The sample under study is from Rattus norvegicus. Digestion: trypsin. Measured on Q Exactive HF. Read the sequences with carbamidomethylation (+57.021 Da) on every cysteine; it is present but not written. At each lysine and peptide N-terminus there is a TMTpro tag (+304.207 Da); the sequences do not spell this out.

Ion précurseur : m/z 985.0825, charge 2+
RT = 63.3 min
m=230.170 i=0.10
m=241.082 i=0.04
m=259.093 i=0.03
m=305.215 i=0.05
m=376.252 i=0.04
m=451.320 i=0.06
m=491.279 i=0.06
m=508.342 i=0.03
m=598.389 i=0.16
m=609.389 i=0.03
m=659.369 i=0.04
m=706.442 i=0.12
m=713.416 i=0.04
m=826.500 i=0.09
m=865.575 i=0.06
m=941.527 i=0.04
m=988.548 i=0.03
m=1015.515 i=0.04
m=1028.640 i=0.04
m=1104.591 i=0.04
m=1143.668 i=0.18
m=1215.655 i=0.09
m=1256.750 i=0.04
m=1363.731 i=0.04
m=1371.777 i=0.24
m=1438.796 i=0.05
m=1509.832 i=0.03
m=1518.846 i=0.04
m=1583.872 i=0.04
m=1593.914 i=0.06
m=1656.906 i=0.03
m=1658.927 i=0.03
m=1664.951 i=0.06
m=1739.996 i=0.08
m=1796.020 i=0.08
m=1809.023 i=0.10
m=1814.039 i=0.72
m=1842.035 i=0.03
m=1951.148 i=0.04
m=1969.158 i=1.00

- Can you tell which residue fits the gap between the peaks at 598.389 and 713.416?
  For a gap of 115.027, the match is aspartate (D), with residue mass 115.027.

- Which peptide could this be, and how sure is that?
  - AGKYDLDFK | 99%

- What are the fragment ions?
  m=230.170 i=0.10 unknown
m=241.082 i=0.04 unknown
m=259.093 i=0.03 unknown
m=305.215 i=0.05 cleaved tag
m=376.252 i=0.04 b_1+
m=451.320 i=0.06 y_1+
m=491.279 i=0.06 unknown
m=508.342 i=0.03 unknown
m=598.389 i=0.16 y_2+
m=609.389 i=0.03 unknown
m=659.369 i=0.04 unknown
m=706.442 i=0.12 unknown
m=713.416 i=0.04 y_3+
m=826.500 i=0.09 y_4+
m=865.575 i=0.06 b_3+
m=941.527 i=0.04 y_5+
m=988.548 i=0.03 unknown
m=1015.515 i=0.04 unknown
m=1028.640 i=0.04 b_4+
m=1104.591 i=0.04 y_6+
m=1143.668 i=0.18 b_5+
m=1215.655 i=0.09 unknown
m=1256.750 i=0.04 b_6+
m=1363.731 i=0.04 unknown
m=1371.777 i=0.24 b_7+
m=1438.796 i=0.05 unknown
m=1509.832 i=0.03 unknown
m=1518.846 i=0.04 b_8+
m=1583.872 i=0.04 unknown
m=1593.914 i=0.06 y_8+
m=1656.906 i=0.03 unknown
m=1658.927 i=0.03 unknown
m=1664.951 i=0.06 unknown
m=1739.996 i=0.08 unknown
m=1796.020 i=0.08 unknown
m=1809.023 i=0.10 unknown
m=1814.039 i=0.72 unknown
m=1842.035 i=0.03 unknown
m=1951.148 i=0.04 unknown
m=1969.158 i=1.00 precursor+

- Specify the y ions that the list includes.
  y1, y2, y3, y4, y5, y6 and y8.

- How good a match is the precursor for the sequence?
  Theoretical m/z = 985.0824, thus error = +0.1 ppm.